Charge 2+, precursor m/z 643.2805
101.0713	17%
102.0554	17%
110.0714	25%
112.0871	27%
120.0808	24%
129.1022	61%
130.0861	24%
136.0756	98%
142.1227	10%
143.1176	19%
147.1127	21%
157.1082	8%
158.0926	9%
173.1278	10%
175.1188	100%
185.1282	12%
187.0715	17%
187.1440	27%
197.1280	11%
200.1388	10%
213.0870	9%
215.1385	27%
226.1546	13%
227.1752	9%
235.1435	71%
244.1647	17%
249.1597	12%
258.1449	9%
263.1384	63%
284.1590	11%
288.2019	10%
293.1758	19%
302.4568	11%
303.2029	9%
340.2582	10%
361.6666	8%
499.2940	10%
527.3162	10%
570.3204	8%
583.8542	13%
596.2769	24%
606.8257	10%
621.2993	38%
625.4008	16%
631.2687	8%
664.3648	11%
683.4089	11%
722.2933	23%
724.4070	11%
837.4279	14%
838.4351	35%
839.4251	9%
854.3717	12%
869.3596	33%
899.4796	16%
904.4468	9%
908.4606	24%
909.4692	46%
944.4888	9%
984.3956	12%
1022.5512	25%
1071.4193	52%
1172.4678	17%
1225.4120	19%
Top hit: ITSDFSSEEDR
Certainty: 99%
PTMs: none | Precursor mass error: -0.4 ppm | Bond coverage: 6 of 10 | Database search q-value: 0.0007 | Protein match: Nesprin-2 (SYNE2, Q8WXH0) | Position in protein: 1137-1147 | Precursor neutral mass: 1284.546 Da | Order not fixed by the main ion series: S6-D10
Interpreted peaks: 102.0554 [immonium E], 112.0871 [immonium R-NH3], 120.0808 [immonium F], 157.1082 [y1-H2O], 158.0926 [y1-NH3], 175.1188 [y1], 187.1440 [a2], 197.1280 [b2-H2O], 215.1385 [b2], 284.1590 [b3-H2O], 722.2933 [y6], 869.3596 [y7], 984.3956 [y8], 1071.4193 [y9], 1172.4678 [y10]

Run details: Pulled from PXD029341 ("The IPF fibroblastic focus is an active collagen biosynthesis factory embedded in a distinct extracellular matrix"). The sample was sourced from Homo sapiens. Laser capture microdissection coupled proteomics of lung tissue regions from idiopathic pulmonary fibrosis (IPF) specimens: fibroblastic focus, mature scar and adjacent alveoli, compared with alveoli from non-fibrotic controls. The study asks how protein composition differs between these spatial regions. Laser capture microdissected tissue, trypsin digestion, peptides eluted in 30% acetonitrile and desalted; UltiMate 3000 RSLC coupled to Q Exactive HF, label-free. Experimental condition: material: lung tissue, laser capture microdissected; clinical group: non-fibrotic control. The digesting enzyme was trypsin. Run on Q Exactive HF, fragmented with HCD.